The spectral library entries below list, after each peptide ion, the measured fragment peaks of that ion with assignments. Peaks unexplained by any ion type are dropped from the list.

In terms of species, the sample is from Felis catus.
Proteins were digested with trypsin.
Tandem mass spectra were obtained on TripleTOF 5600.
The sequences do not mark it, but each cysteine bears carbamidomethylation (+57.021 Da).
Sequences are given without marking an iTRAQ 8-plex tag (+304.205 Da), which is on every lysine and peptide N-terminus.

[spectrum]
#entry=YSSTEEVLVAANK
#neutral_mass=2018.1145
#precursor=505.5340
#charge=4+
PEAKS
136.077 | 1.00 "imm(Y)"
185.166 | 0.11 "internal VL-CO"
213.160 | 0.09 "internal VL"
229.120 | 0.08 "internal EV"
231.098 | 0.07 "internal TE"
241.083 | 0.10 "internal EE-H2O"
259.094 | 0.13 "internal EE"
305.212 | 0.18 "intact tag"
358.163 | 0.06 "internal EEV"
440.279 | 0.22 "a1+"
451.316 | 0.90 "y1+"
468.276 | 0.96 "b1+"
537.298 | 0.08 "b2-H2O+"
548.336 | 0.06 "y2-NH3+"
565.356 | 0.23 "y2+"
624.326 | 0.08 "b3-H2O+"
707.434 | 0.13 "y4+"
725.369 | 0.06 "b4-H2O+"
872.428 | 0.15 "b5+"
1001.472 | 0.19 "b6+"
Assignment confidence: very high, 99%

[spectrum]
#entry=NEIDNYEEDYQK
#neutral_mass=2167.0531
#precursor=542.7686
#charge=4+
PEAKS
136.078 | 1.00 "imm(Y)"
305.211 | 0.13 "intact tag"
419.251 | 0.53 "b1+"
451.314 | 0.39 "y1+"
520.291 | 0.09 "a2+"
548.296 | 0.61 "b2+"
562.350 | 0.25 "y2-NH3+"
758.398 | 0.06 "b4-H2O+"
857.474 | 0.08 "y4+"
890.446 | 0.10 "b5+"
1053.510 | 0.06 "b6+"
Assignment confidence: very high, 99%

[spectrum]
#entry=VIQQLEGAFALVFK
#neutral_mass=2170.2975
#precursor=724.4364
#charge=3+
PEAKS
185.128 | 0.09 "internal AL"
219.113 | 0.19 "internal AF"
242.150 | 0.12 "internal IQ"
243.135 | 0.10 "internal LE"
300.154 | 0.16 "internal LEG"
305.209 | 0.29 "intact tag"
376.288 | 0.10 "a1+"
404.277 | 0.86 "b1+"
451.316 | 0.86 "y1+"
517.367 | 0.65 "b2+"
598.383 | 0.99 "y2+"
645.423 | 0.66 "b3+"
697.446 | 0.35 "y3+"
773.476 | 1.00 "b4+"
886.564 | 0.23 "b5+"
1072.644 | 0.26 "b7+"
1143.671 | 0.14 "b8+"
Assignment confidence: very high, 99%

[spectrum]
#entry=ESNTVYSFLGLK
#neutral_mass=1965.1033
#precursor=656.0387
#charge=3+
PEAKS
136.076 | 0.45 "imm(Y)"
251.103 | 0.05 "internal YS"
305.213 | 0.11 "intact tag"
434.254 | 0.44 "b1+"
451.314 | 0.60 "y1+"
564.398 | 0.16 "y2+"
617.328 | 0.04 "b3-H2O+"
621.420 | 0.75 "y3+"
635.326 | 0.35 "b3+"
718.365 | 0.15 "b4-H2O+"
719.351 | 0.07 "b4-NH3+"
734.506 | 0.24 "y4+"
736.372 | 1.00 "b4+"
807.444 | 0.12 "a5+"
817.435 | 0.16 "b5-H2O+"
818.420 | 0.05 "b5-NH3+"
835.442 | 0.66 "b5+"
998.511 | 0.10 "b6+"
1085.546 | 0.09 "b7+"
1232.616 | 0.04 "b8+"
Assignment confidence: very high, 99%